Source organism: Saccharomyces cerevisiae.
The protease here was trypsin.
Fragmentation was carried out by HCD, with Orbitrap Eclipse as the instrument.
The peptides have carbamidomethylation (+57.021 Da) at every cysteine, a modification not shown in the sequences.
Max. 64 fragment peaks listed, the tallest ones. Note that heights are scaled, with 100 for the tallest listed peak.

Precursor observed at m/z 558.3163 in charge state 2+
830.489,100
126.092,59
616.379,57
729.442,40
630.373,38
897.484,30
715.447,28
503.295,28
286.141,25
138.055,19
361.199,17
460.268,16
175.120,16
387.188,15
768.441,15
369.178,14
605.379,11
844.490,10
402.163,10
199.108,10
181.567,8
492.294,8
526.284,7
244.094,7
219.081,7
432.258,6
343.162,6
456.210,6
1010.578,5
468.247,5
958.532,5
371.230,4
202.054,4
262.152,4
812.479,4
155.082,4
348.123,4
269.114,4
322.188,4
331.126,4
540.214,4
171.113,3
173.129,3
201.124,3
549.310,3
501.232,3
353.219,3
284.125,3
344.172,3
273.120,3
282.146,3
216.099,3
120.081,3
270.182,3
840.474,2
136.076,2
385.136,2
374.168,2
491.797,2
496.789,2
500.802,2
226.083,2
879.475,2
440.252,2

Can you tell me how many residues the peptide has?
8 residues long.

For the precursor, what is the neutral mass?
1114.618 Da, from (m/z − 1.00728) × 2.

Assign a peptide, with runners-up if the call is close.
DK(ac)TVK(ac)VWR
Confidence: fairly high, 90%

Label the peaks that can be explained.
immonium K(ac)-NH3 126.092, int. TV-CO 173.129, y1 175.120, int. TV 201.124, b2-NH3 269.114, int. VK(ac) 270.182, b2 286.141, y2-NH3 344.172, int. K(ac)TV-H2O 353.219, y2 361.199, b3-H2O 369.178, int. K(ac)TV 371.230, b3 387.188, y3 460.268, b4-H2O 468.247, y7-H2O²⁺ 491.797, y7²⁺ 500.802, prec-H2O²⁺ 549.310, y4 630.373, y5 729.442, y6-H2O 812.479, y6 830.489